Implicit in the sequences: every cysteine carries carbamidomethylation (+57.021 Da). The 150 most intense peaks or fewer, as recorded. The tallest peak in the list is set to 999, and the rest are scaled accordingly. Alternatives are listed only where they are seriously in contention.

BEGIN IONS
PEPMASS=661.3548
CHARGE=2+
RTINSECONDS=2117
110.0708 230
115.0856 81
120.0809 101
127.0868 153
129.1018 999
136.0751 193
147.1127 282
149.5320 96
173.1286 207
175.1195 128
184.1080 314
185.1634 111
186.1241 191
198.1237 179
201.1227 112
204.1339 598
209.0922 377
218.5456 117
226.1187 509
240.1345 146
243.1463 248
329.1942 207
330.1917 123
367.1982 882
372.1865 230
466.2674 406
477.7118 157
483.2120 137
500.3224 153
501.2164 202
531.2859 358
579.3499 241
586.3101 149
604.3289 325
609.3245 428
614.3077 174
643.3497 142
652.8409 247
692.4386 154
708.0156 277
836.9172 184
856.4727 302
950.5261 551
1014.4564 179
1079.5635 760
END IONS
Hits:
#1 NKEEELIVYGK, confident, 99%
Modifications: none
Elemental formula: C59H96N14O20
Calculated mass: 1320.6925 Da
Mass error: +1.9 ppm
Intensity explained: 61%
Backbone bonds with an ion: 9 of 10
Protein: Chromodomain helicase DNA binding protein CHD1/SWI2/SNF2 (TGME49_258240, S8F110)
Protein positions: 1584-1594
Protein's organism: Toxoplasma gondii
Residues the ladder does not order: none
Fragment ions: {"129.1018": "y1-H2O", "367.1982": "y3", "1079.5635": "y9", "204.1339": "y2", "950.5261": "y8", "226.1187": "b2-NH3", "466.2674": "y4", "531.2859": "y9-H2O++", "604.3289": "y10++", "147.1127": "y1", "243.1463": "b2", "652.8409": "parent-NH3++", "579.3499": "y5", "372.1865": "b3", "501.2164": "internal EEEL", "136.0751": "immonium Y", "186.1241": "y2-H2O", "692.4386": "y6", "483.2120": "b4-H2O"}

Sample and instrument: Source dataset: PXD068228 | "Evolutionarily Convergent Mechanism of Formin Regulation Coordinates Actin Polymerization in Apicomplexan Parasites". Biological source: Toxoplasma gondii ME49. Recorded for this sample: strain: ME49; extract: in-gel tryptic digest. The proteins had been digested by trypsin. Measurements were performed with Orbitrap Eclipse as the instrument.